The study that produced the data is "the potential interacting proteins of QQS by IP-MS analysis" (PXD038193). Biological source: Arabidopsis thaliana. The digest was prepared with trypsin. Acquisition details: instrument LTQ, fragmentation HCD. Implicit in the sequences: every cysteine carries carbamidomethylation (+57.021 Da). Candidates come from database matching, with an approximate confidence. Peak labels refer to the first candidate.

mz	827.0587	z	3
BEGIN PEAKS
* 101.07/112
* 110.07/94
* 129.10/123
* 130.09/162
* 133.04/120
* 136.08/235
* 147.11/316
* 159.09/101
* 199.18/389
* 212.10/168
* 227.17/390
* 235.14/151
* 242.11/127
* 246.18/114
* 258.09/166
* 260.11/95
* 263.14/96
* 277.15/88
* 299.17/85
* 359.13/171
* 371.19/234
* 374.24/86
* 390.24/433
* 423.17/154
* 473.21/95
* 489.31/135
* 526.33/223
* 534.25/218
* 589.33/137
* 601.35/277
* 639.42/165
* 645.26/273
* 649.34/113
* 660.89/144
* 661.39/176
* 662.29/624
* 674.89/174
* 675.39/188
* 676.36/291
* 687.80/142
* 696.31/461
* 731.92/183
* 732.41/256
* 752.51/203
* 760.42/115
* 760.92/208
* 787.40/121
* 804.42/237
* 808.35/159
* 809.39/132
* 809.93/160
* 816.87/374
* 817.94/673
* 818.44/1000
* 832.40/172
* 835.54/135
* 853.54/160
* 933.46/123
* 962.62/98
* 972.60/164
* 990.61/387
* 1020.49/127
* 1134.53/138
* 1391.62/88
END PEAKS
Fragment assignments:
| m/z | ion |
|---|---|
| 147.11 | y1 +K |
| 246.18 | y2 +V |
| 374.24 | y3 +Q |
| 589.33 | y5 +SQ |
| 676.36 | y6 +S |
| 804.42 | y7 +Q |
| 933.46 | y8 +E |
| 1020.49 | y9 +S |
| 1134.53 | y10 +N |
| 1391.62 | y12 +PC |
| 696.31 | y12++ |
| 816.87 | y15++ +PGS |
| 227.17 | b2 +LI |
| 390.24 | b3 +Y |
| 489.31 | b4 +V |
| 649.34 | b5 +C |
| 129.10 | y1-H2O |
| 130.09 | y1-NH3 |
| 787.40 | y7-NH3 |
| 687.80 | y12-NH3++ |
| 808.35 | y15-NH3++ |
| 199.18 | a2 |
| 242.11 | int(PGS) |
| 423.17 | int(YVC) |
| 101.07 | immonium Q |
| 133.04 | immonium C(cam) |
| 136.08 | immonium Y |
Best candidate: LIYVCPTPGSPCNSEQSSQQVK (firm, 99%)
Modified residues: only the fixed ones; Cleavages seen: 15 of 21; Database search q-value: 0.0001; Precursor neutral mass: 2478.154 Da; Order not fixed by the main ion series: P6-T7, P8-S10, P11-C12, S18-Q19